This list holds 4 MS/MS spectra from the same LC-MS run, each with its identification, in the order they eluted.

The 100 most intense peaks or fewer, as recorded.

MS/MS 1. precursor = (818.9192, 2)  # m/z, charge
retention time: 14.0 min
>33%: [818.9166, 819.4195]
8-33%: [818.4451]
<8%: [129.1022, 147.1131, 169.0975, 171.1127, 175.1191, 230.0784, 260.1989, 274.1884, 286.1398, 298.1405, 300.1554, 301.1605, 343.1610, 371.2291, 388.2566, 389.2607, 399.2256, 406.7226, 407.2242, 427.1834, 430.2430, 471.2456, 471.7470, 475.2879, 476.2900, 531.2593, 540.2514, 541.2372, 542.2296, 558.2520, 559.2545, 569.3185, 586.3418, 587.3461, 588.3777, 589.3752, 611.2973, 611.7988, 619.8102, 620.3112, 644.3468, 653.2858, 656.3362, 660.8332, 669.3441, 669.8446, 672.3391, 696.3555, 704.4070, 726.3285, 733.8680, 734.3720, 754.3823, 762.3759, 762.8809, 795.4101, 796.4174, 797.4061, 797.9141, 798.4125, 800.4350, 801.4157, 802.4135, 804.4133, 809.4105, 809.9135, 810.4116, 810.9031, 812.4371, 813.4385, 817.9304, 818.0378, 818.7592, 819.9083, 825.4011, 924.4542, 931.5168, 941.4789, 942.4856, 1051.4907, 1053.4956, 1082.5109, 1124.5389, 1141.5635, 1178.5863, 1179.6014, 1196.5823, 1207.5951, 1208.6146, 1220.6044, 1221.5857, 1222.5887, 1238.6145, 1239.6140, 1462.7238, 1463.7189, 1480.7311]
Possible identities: {"IGEVPAEEPERPASR": 0.99}
Bond coverage: 10 of 14; Protein: Uncharacterized protein (Amuc_1717, B2UMH9); Location: 512-526; Organism: Akkermansia muciniphila
Labelled peaks:
169.0975	int(PA)
171.1127	b2
175.1191	y1
286.1398	int(GEV)
298.1405	int(PAE)
300.1554	b3
301.1605	b3 13C
371.2291	a4
399.2256	b4
406.7226	y7++
407.2242	y7++ 13C
427.1834	int(PAEE)
430.2430	y4
471.2456	y8++
471.7470	y8++ 13C
569.3185	y5-NH3
586.3418	y5
587.3461	y5 13C
611.2973	y11-NH3++
611.7988	y11-NH3++ 13C
619.8102	y11++
620.3112	y11++ 13C
660.8332	y12-NH3++
669.3441	y12++
669.8446	y12++ 13C
696.3555	b7
733.8680	y13++
734.3720	y13++ 13C
762.3759	y14++
762.8809	y14++ 13C
795.4101	y7-NH3
796.4174	y7-NH3 13C
797.4061	a8
798.4125	a8 13C
809.9135	p-H2O++
810.4116	p-H2O++ 13C
812.4371	y7
813.4385	y7 13C
818.9166	p++
819.4195	p++ 13C
825.4011	b8
924.4542	y8-NH3
941.4789	y8
942.4856	y8 13C
1051.4907	b10
1053.4956	y9-NH3
1124.5389	y10-NH3
1141.5635	y10
1179.6014	a11
1207.5951	b11
1220.6044	y11-H2O
1221.5857	y11-NH3
1222.5887	y11-NH3 13C
1238.6145	y11
1239.6140	y11 13C
1462.7238	b14
1463.7189	b14 13C

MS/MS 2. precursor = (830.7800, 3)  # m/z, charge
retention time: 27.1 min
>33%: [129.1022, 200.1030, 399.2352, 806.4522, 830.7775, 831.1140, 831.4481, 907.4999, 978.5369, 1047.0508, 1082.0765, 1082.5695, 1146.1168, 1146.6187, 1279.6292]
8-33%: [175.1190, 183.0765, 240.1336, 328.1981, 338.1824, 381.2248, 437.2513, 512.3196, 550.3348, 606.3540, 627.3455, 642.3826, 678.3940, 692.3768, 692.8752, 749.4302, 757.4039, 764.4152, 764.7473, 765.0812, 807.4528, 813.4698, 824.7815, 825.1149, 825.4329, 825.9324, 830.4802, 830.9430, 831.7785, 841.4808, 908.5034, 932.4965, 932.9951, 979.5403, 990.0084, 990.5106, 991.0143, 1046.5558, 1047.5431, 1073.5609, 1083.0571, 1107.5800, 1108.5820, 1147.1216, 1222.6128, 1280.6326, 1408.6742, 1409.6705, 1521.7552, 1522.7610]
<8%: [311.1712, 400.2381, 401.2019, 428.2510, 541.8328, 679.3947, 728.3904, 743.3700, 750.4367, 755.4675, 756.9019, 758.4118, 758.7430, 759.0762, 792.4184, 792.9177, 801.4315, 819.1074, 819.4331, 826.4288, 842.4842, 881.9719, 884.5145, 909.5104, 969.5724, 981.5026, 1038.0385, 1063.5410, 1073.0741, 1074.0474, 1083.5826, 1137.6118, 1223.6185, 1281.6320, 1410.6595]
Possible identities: {"AQKAIDTLKLEGDEATGAQIVYR": 0.99}
Bond coverage: 21 of 22; Protein: Chaperonin GroEL (groEL, B2UKV8); Location: 421-443; Organism: Akkermansia muciniphila
Labelled peaks:
175.1190	y1
183.0765	b2-NH3
200.1030	b2
311.1712	b3-NH3
328.1981	b3
338.1824	y2
381.2248	b4-H2O
399.2352	b4
400.2381	b4 13C
401.2019	int(AIDT)
428.2510	int(KAID)
437.2513	y3
512.3196	b5
541.8328	b10++
550.3348	y4
606.3540	b11++
627.3455	b6
678.3940	y5
679.3947	y5 13C
692.3768	b13++
692.8752	b13++ 13C
728.3904	b7
749.4302	y6
750.4367	y6 13C
756.9019	b14++
757.4039	b14++ 13C
764.4152	y21+++
764.7473	y21+++ 13C
765.0812	y21+++ 13C2
792.4184	b15++
792.9177	b15++ 13C
806.4522	y7
807.4528	y7 13C
824.7815	p-H2O+++
825.1149	p-H2O+++ 13C
825.4329	y15++
825.9324	y15++ 13C
826.4288	y15++ 13C2
830.7775	p+++
831.1140	p+++ 13C
831.4481	p+++ 13C2
831.7785	p+++ 13C3
841.4808	b8
842.4842	b8 13C
881.9719	y16++
907.4999	y8
908.5034	y8 13C
909.5104	y8 13C2
932.4965	y17++
932.9951	y17++ 13C
969.5724	b9
978.5369	y9
979.5403	y9 13C
981.5026	y18-NH3++
990.0084	y18++
990.5106	y18++ 13C
991.0143	y18++ 13C2
1046.5558	y19++
1047.0508	y19++ 13C
1047.5431	y19++ 13C2
1073.5609	y20-NH3++
1082.0765	y20++
1082.5695	y20++ 13C
1107.5800	y10
1108.5820	y10 13C
1137.6118	y21-NH3++
1146.1168	y21++
1146.6187	y21++ 13C
1147.1216	y21++ 13C2
1222.6128	y11
1223.6185	y11 13C
1279.6292	y12
1280.6326	y12 13C
1281.6320	y12 13C2
1408.6742	y13
1409.6705	y13 13C
1521.7552	y14
1522.7610	y14 13C

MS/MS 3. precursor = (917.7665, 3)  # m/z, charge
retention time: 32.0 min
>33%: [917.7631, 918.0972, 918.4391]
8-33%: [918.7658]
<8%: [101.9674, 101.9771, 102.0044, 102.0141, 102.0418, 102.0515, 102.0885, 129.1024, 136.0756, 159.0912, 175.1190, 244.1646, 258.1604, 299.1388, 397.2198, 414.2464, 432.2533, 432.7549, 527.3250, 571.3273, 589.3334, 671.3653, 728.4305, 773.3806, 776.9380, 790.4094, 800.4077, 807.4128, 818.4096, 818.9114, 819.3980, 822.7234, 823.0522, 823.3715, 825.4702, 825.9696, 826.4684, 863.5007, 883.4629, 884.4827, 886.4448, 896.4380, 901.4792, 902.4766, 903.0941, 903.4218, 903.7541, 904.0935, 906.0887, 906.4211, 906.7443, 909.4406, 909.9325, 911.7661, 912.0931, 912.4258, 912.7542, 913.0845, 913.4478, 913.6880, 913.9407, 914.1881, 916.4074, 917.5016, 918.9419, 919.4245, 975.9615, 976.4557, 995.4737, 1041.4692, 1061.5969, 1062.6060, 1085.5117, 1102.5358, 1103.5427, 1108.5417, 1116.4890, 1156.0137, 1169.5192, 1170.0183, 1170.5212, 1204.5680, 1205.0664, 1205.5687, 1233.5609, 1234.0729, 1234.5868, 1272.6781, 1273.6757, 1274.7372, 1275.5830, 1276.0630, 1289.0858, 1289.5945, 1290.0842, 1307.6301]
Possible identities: {"YYGFNRDAETGAWTYREWAPAAR": 0.90}
Bond coverage: 6 of 22; Protein: 1,4-alpha-glucan branching enzyme (Amuc_1751, B2UML3); Location: 53-75; Organism: Akkermansia muciniphila
Labelled peaks:
136.0756	immonium Y
159.0912	immonium W
175.1190	y1
299.1388	a2
397.2198	y4-NH3
414.2464	y4
671.3653	y6
800.4077	y7
818.4096	y14++
818.9114	y14++ 13C
909.4406	y16-H2O++
911.7661	p-H2O+++
912.0931	p-NH3+++
912.4258	p-NH3+++ 13C
912.7542	p-NH3+++ 13C2
913.0845	p-NH3+++ 13C3
917.7631	p+++
918.0972	p+++ 13C
918.4391	p+++ 13C2
918.7658	p+++ 13C3
975.9615	y17++
976.4557	b16++
1102.5358	y9-NH3
1103.5427	y9-NH3 13C
1116.4890	b9
1169.5192	b19++
1170.0183	b19++ 13C
1170.5212	b19++ 13C2
1204.5680	y21-NH3++
1205.0664	y21-NH3++ 13C
1205.5687	y21-NH3++ 13C2
1289.0858	b22++
1289.5945	b22++ 13C

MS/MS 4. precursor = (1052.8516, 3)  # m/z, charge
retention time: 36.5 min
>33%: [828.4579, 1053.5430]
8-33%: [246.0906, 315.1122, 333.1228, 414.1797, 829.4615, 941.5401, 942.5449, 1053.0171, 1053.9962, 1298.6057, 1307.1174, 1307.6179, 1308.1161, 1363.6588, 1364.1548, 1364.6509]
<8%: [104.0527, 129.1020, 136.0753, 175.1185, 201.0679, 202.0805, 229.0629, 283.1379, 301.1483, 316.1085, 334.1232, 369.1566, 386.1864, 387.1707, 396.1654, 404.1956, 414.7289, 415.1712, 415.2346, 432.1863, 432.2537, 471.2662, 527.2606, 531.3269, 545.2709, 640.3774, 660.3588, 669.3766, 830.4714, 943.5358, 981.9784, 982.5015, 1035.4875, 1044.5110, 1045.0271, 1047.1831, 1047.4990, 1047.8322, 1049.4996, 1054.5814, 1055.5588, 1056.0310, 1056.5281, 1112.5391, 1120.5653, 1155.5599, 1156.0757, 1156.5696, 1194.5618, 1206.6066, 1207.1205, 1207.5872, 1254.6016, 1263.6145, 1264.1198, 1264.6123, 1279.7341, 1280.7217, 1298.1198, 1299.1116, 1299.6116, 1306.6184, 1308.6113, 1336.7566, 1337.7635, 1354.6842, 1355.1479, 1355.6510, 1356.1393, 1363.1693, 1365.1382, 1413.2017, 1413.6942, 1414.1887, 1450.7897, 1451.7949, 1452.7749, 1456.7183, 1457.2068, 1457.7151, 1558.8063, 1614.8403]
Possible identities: {"MNSVISNTAEFGEYYNGPQILPAEVKER": 0.99}
Bond coverage: 15 of 27; Protein: Ketol-acid reductoisomerase (NADP(+)) (ilvC, B2URB8); Location: 245-272; Organism: Akkermansia muciniphila
Labelled peaks:
104.0527	immonium M
136.0753	immonium Y
175.1185	y1
202.0805	int(NS)
229.0629	b2-NH3
246.0906	b2
283.1379	int(GPQ)
301.1483	int(NSV)
315.1122	b3-H2O
333.1228	b3
334.1232	b3 13C
404.1956	a4
414.1797	b4-H2O
414.7289	y7++
415.1712	b4-NH3
415.2346	y7++ 13C
432.1863	b4
432.2537	y3
471.2662	y8++
527.2606	b5-H2O
531.3269	y4
545.2709	b5
640.3774	y11++
660.3588	y5
828.4579	y7
829.4615	y7 13C
830.4714	y7 13C2
941.5401	y8
942.5449	y8 13C
981.9784	y17++
1047.1831	p-NH3+++
1155.5599	y20++
1194.5618	b11
1254.6016	y22-NH3++
1279.7341	y11
1298.1198	y23-NH3++
1306.6184	y23++
1336.7566	y12
1337.7635	y12 13C
1354.6842	y24-NH3++
1363.1693	y24++
1450.7897	y13
1451.7949	y13 13C

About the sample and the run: Sampled organism(s): Akkermansia muciniphila ATCC BAA-835. The study examines how the gut bacterium Akkermansia muciniphila MucT adapts at the proteome level to dietary proanthocyanidins, with attention to iron acquisition and xenosiderophore uptake. Cultures were grown in basal medium with cranberry PACs, grape skin PACs, urolithin A or a vehicle control, in triplicate, and harvested after 12 and 21 hours. Experimental condition: strain: MucT (ATCC BAA-835); material: cells; medium: basal medium; treatment: vehicle control; time: 12 h. Peptides were produced with trypsin as the protease. These are HCD spectra acquired on Orbitrap Exploris 480.